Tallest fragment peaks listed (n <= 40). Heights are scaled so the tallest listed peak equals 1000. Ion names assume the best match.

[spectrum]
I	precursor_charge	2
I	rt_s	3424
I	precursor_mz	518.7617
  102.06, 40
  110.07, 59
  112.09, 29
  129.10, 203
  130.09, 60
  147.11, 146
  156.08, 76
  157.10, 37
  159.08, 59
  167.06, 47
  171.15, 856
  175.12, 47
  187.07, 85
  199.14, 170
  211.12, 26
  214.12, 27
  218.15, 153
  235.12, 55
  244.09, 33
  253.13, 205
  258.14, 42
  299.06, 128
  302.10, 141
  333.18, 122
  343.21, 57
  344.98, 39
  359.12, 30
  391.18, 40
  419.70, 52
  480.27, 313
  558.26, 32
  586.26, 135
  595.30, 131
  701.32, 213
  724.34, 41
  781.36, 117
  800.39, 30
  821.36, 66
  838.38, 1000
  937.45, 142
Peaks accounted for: 156.08 = y1 +H, 253.13 = y2 +P, 480.27 = y4 +AR, 595.30 = y5 +D, 724.34 = y6 +E, 781.36 = y7 +G, 391.18 = y7(2+), 838.38 = y8 +G, 419.70 = y8(2+), 937.45 = y9 +V, 199.14 = b2 +VV, 235.12 = y2-18, 821.36 = y8-17, 171.15 = a2, 129.10 = VG-28 internal, 157.10 = VG internal, 159.08 = GE-28 internal, 187.07 = GE internal, 214.12 = VGG internal, 244.09 = GGE internal, 302.10 = GED internal, 359.12 = GGED internal, 102.06 = E immonium, 110.07 = H immonium, 112.09 = R-17 immonium
Putative peptide: VVGGEDARPH [secure]
Mods: none
Molecular formula: C43H69N15O15
Calculated mass: 1035.5098 Da
Error: -0.9 ppm
Explained intensity: 76%
Cleavages seen: 8 of 9
Precursor neutral mass: 1035.509 Da

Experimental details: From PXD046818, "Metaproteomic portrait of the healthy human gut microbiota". Proteolysis was carried out with trypsin. Measured on orbitrap (HCD).